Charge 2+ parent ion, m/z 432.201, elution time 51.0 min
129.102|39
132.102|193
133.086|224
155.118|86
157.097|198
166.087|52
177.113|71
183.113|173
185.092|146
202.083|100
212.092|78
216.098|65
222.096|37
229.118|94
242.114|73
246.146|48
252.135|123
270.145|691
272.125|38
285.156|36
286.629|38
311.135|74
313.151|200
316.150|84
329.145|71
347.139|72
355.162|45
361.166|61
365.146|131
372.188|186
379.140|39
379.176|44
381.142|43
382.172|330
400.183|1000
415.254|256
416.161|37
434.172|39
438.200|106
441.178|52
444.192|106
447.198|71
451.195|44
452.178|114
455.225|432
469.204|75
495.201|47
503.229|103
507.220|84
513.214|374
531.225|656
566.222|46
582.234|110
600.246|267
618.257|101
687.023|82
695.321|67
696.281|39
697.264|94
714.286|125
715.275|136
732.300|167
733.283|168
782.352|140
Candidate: SPSGAMSNL
Conf.: 99%
Modified residues: none
Chemical formula: C34H58N10O14S
Matched intensity: 55%
Cleavages seen: 7 of 8
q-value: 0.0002
From protein: AT-rich interactive domain-containing protein 1B (ARID1B, Q8NFD5)
Residues: 1383-1391
Species: Homo sapiens
Measured neutral mass: 862.387 Da
Stretches of unproven order: S1-P2
Fragment assignments: y1 (132.10) | y2 (246.15) | b2 (185.09) | b3 (272.13) | b4 (329.15) | b5 (400.18) | b6 (531.23) | b7 (618.26) | b8 (732.30) | y2-NH3 (229.12) | y3-NH3 (316.15) | b4-H2O (311.14) | b5-H2O (382.17) | b6-H2O (513.21) | b7-H2O (600.25) | b8-H2O (714.29) | b8-NH3 (715.28) | a2 (157.10) | a5 (372.19) | a6 (503.23) | SN internal (202.08) | SGA internal (216.10) | PSG internal (242.11) | PSGA internal (313.15) | SGAM internal (347.14) | PSGAM internal (444.19)

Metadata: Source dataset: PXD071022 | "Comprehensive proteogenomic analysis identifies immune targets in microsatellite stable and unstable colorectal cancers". The sample is from Homo sapiens. Sample details: material: primary tumor tissue (colon); clinical group: colorectal adenocarcinoma; extract: HLA class I peptides (W6/32 immunoprecipitation). Peptides analyzed as is, no protease digest. Spectrometer: Orbitrap Ascend.